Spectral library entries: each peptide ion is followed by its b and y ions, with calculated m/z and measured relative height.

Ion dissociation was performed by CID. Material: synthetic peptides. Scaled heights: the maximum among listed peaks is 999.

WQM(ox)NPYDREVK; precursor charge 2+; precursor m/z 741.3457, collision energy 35
246.181 242 <y2>
315.145 176 <b2>
375.224 14 <y3>
405.211 9 <y6(2+)>
453.738 13 <y7(2+)>
462.181 75 <b3>
510.759 3 <y8(2+)>
531.325 999 <y4>
554.237 36 <b8(2+)>
576.224 115 <b4>
584.277 206 <y9(2+)>
618.759 326 <b9(2+)>
646.352 109 <y5>
648.306 85 <y10(2+)>
668.293 289 <b10(2+)>
673.276 27 <b5>
809.415 18 <y6>
836.340 17 <b6>
906.468 332 <y7>
951.367 571 <b7>
1020.511 251 <y8>
1107.468 32 <b8>
1167.546 238 <y9>
1236.510 579 <b9>
1295.605 3 <y10>
1335.579 387 <b10>

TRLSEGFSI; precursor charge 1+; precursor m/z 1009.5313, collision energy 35
366.202 5 <y3>
371.240 42 <b3>
423.224 35 <y4>
458.272 122 <b4>
552.266 78 <y5>
587.315 999 <b5>
639.298 46 <y6>
644.336 80 <b6>
752.383 36 <y7>
791.405 193 <b7>
878.437 405 <b8>
908.484 78 <y8>

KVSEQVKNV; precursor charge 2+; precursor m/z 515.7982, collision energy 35
228.171 101 <b2>
230.150 1 <y4(2+)>
232.129 287 <y2>
286.656 1 <b5(2+)>
294.179 2 <y5(2+)>
315.203 24 <b3>
336.190 1 <b6(2+)>
360.224 248 <y3>
400.237 48 <b7(2+)>
402.217 3 <y7(2+)>
444.245 199 <b4>
457.259 448 <b8(2+)>
459.293 96 <y4>
572.304 95 <b5>
587.351 85 <y5>
671.372 577 <b6>
716.394 45 <y6>
799.467 999 <b7>
803.426 481 <y7>
902.494 280 <y8>
913.510 14 <b8>

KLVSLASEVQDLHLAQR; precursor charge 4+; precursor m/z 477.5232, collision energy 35
152.092 1 <y2(2+)>
171.131 5 <b3(2+)>
175.119 52 <y1>
242.186 14 <b2>
244.153 17 <y4(2+)>
271.189 5 <b5(2+)>
284.828 4 <y7(3+)>
303.178 19 <y2>
306.708 151 <b6(2+)>
312.682 52 <y5(2+)>
327.514 72 <y8(3+)>
341.255 92 <b3>
350.224 101 <b7(2+)>
360.537 205 <y9(3+)>
369.224 697 <y6(2+)>
374.215 48 <y3>
403.551 60 <y10(3+)>
414.745 170 <b8(2+)>
426.738 214 <y7(2+)>
428.287 69 <b4>
432.562 908 <y11(3+)>
456.241 277 <y12(3+)>
464.279 395 <b9(2+)>
487.299 47 <y4>
490.767 867 <y8(2+)>
511.959 19 <b14(3+)>
522.946 67 <y14(3+)>
535.638 24 <b15(3+)>
540.301 999 <y9(2+)>
541.371 450 <b5>
555.969 26 <y15(3+)>
578.325 38 <b16(3+)>
585.822 63 <b11(2+)>
604.823 319 <y10(2+)>
612.408 361 <b6>
624.358 22 <y5>
642.364 25 <b12(2+)>
648.339 612 <y11(2+)>
683.857 71 <y12(2+)>
699.440 47 <b7>
737.442 7 <y6>
740.399 8 <y13(2+)>
783.915 9 <y14(2+)>
802.954 1 <b15(2+)>
828.483 104 <b8>
833.450 1 <y15(2+)>
852.469 5 <y7>
927.551 5 <b9>
980.527 1 <y8>
1055.609 1 <b10>

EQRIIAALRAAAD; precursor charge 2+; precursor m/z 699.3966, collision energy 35
205.082 4 <y2>
258.108 3 <b2>
276.119 2 <y3>
344.193 2 <y7(2+)>
347.156 5 <y4>
356.211 1 <b6(2+)>
391.730 6 <b7(2+)>
414.210 38 <b3>
436.253 2 <y9(2+)>
448.272 10 <b8(2+)>
503.257 35 <y5>
526.322 92 <b9(2+)>
527.294 36 <b4>
561.841 35 <b10(2+)>
570.846 60 <y11(2+)>
597.359 74 <b11(2+)>
616.341 42 <y6>
632.878 248 <b12(2+)>
634.875 999 <y12(2+)>
640.378 37 <b5>
687.378 34 <y7>
711.415 22 <b6>
758.416 109 <y8>
782.452 36 <b7>
871.500 119 <y9>
895.536 37 <b8>
984.584 144 <y10>
1051.637 2 <b9>
1122.674 2 <b10>
1140.685 2 <y11>
1193.711 2 <b11>
1264.748 1 <b12>

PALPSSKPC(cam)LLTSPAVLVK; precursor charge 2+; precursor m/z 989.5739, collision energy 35
282.181 4 <b3>
359.265 48 <y3>
379.234 13 <b4>
458.334 24 <y4>
464.297 2 <y9(2+)>
466.266 23 <b5>
520.839 6 <y10(2+)>
526.284 3 <b10(2+)>
529.371 20 <y5>
553.298 50 <b6>
626.424 125 <y6>
633.350 11 <b12(2+)>
649.381 19 <y12(2+)>
681.393 242 <b7>
713.429 95 <y13(2+)>
713.456 95 <y7>
756.945 34 <y14(2+)>
760.911 36 <b15(2+)>
778.446 20 <b8>
800.461 36 <y15(2+)>
810.445 76 <b16(2+)>
814.503 89 <y8>
848.987 837 <y16(2+)>
866.987 53 <b17(2+)>
905.529 206 <y17(2+)>
916.521 76 <b18(2+)>
927.587 88 <y9>
938.476 60 <b9>
941.048 45 <y18(2+)>
1040.671 21 <y10>
1051.560 65 <b10>
1164.645 104 <b11>
1200.702 28 <y11>
1265.692 65 <b12>
1297.755 999 <y12>
1352.724 129 <b13>
1425.850 60 <y13>
1449.777 21 <b14>
1512.882 34 <y14>
1520.814 23 <b15>
1599.914 9 <y15>
1619.883 53 <b16>
1696.967 98 <y16>
1732.967 29 <b17>
1832.035 6 <b18>

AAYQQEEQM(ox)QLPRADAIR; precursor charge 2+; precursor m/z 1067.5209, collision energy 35
306.145 4 <b3>
359.240 874 <y3>
434.203 20 <b4>
474.267 104 <y4>
520.304 9 <y9(2+)>
545.304 120 <y5>
562.262 42 <b5>
593.822 7 <y10(2+)>
657.851 124 <y11(2+)>
691.305 83 <b6>
701.405 15 <y6>
786.894 28 <y13(2+)>
795.372 8 <b13(2+)>
798.458 212 <y7>
820.347 100 <b7>
850.923 40 <y14(2+)>
888.404 16 <b15(2+)>
911.542 78 <y8>
914.952 21 <y15(2+)>
948.406 98 <b8>
980.465 45 <b17(2+)>
996.484 80 <y16(2+)>
1039.601 89 <y9>
1095.441 29 <b9>
1223.500 67 <b10>
1314.695 154 <y11>
1336.584 134 <b11>
1433.637 5 <b12>
1443.737 42 <y12>
1589.738 51 <b13>
1660.775 31 <b14>
1775.802 999 <b15>
1828.897 1 <y15>
1846.839 25 <b16>
1959.923 183 <b17>

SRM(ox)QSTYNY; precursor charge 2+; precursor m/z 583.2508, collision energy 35
182.081 77 <y1>
244.140 56 <b2>
260.121 14 <b4(2+)>
296.124 420 <y2>
354.161 16 <b6(2+)>
391.176 38 <b3>
435.692 79 <b7(2+)>
459.187 193 <y3>
492.714 999 <b8(2+)>
519.234 297 <b4>
560.235 498 <y4>
606.266 218 <b5>
647.267 90 <y5>
707.314 400 <b6>
775.326 34 <y6>
870.377 873 <b7>
922.361 79 <y7>
984.420 237 <b8>